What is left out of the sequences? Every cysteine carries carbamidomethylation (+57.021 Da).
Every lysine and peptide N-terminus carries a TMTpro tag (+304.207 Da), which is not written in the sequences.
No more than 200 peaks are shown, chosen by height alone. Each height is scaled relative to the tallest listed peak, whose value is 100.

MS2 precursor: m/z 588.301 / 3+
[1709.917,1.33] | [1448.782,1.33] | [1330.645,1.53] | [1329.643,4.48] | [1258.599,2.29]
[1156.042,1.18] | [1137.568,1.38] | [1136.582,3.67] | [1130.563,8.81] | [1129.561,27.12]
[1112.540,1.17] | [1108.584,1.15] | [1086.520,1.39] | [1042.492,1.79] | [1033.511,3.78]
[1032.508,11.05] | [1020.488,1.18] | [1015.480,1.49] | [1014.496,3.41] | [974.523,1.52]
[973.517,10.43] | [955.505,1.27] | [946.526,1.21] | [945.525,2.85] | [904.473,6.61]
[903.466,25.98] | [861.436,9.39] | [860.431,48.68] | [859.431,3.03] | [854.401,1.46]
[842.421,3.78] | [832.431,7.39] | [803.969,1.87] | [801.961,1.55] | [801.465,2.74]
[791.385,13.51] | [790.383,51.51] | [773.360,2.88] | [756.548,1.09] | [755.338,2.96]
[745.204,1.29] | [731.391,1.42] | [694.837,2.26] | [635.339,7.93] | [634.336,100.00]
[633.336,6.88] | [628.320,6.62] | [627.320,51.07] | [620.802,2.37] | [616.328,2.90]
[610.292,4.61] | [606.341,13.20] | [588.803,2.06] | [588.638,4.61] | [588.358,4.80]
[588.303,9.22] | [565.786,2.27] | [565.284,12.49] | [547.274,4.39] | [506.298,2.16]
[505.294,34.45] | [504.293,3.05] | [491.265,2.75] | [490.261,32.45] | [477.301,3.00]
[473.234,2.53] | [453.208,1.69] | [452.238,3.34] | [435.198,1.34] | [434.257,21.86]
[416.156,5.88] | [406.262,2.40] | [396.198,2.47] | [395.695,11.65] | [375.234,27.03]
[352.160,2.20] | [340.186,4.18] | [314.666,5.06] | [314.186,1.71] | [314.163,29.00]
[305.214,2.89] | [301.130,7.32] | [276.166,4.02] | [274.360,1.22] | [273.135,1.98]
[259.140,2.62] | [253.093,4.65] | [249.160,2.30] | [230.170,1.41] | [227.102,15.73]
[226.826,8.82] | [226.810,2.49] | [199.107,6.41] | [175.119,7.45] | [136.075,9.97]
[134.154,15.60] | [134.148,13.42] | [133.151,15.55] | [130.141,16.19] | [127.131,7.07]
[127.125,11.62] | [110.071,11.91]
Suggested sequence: EAEPEIYHDVTR
Est. probability: 0.99
PTMs: only the fixed ones; Formula: C71[13C]7H120N18[15N]2O26; Calculated monoisotopic mass: 1761.8858 Da; Share of listed intensity explained: 93%; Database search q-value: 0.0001; Order not fixed by the main ion series: none
Matched peaks: 634.336 b(3), 790.383 y(6), 627.320 y(5), 860.431 b(5), 505.294 b(2), 490.261 y(4), 314.163 y(5)++, 1129.561 y(9), 375.234 y(3), 903.466 y(7), 434.257 b(1), 130.141 reporter ion, 227.102 internal EP, 134.154 reporter ion, 133.151 reporter ion, 791.385 y(6) iso1, 134.148 reporter ion, 606.341 a(3), 565.284 y(9)++, 110.071 Imm-H, 395.695 y(6)++, 127.125 reporter ion, 1032.508 y(8), 973.517 b(6), 136.075 Imm-Y, 861.436 b(5) iso1, 588.303 precursor+++, 1130.563 y(9) iso1, 635.339 b(3) iso1, 175.119 y(1), 832.431 a(5), 301.130 internal YH, 127.131 reporter ion, 628.320 y(5) iso1, 904.473 y(7) iso1, 199.107 internal EP-CO, 416.156 internal YHD, 314.666 y(5)++ iso1, 253.093 internal HD, 610.292 y(5)-NH3, 588.638 precursor+++ iso1, 1329.643 y(11), 340.186 internal PEI, 276.166 y(2), 842.421 b(5)-H2O, 1033.511 y(8) iso1, 1136.582 b(7), 1014.496 y(8)-H2O, 452.238 y(7)++, 477.301 a(2), 755.338 internal PEIYHD, 616.328 b(3)-H2O, 305.214 tag ion, 773.360 y(6)-NH3, 945.525 a(6), 491.265 y(4) iso1, 259.140 y(2)-NH3, 473.234 y(4)-NH3, 396.198 y(6)++ iso1, 406.262 a(1), 620.802 y(10)-H2O++, 1258.599 y(10), 565.786 y(9)++ iso1, 694.837 b(9)++, 352.160 internal HDV, 506.298 b(2) iso1, 273.135 internal YH-CO, 453.208 internal HDVT, 1330.645 y(11) iso1, 974.523 b(6) iso1, 1015.480 y(8)-NH3, 731.391 b(4), 955.505 b(6)-H2O, 946.526 a(6) iso1, 1112.540 y(9)-NH3, 1108.584 a(7)

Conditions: Proteins were subjected to digestion with trypsin. Recorded on Orbitrap Fusion Lumos.